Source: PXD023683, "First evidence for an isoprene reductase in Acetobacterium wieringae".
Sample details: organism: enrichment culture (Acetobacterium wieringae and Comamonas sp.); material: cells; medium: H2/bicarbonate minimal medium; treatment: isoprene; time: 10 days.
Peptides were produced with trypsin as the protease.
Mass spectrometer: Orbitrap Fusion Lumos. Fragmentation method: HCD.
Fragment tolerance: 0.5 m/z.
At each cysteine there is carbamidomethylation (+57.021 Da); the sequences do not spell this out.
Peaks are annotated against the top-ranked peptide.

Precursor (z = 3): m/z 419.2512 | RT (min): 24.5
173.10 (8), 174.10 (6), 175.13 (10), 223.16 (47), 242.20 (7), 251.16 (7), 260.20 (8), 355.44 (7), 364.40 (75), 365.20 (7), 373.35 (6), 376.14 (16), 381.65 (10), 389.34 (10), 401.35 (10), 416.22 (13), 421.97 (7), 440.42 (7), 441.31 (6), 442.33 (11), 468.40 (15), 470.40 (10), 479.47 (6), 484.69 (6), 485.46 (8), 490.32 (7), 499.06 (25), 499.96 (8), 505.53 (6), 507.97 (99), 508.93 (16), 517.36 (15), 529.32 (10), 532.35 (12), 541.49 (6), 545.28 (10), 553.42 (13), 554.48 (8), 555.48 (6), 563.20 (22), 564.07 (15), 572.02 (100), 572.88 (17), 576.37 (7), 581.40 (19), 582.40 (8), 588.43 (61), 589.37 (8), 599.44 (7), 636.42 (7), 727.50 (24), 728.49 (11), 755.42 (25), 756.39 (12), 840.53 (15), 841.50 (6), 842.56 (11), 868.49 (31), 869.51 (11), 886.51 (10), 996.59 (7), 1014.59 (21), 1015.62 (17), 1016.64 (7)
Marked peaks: 260.20 = y2, 364.40 = y6++, 373.35 = y3, 421.97 = y7++, 442.33 = b8++, 470.40 = y4, 479.47 = y8++, 499.06 = b9++ or y9-H2O++, 507.97 = y9++, 529.32 = b5, 572.02 = y10++, 727.50 = y6, 728.49 = y6 13C, 842.56 = y7, 996.59 = b9, 1014.59 = y9
Sequence: IKGDDTRPLLK
Estimated confidence: 99%
PTMs: none; Calculated monoisotopic mass: 1254.7296 Da; Share of listed intensity explained: 41%; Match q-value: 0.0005; Neutral mass: 1254.732 Da; Order not shown by the fragments: T6-R7, L10-K11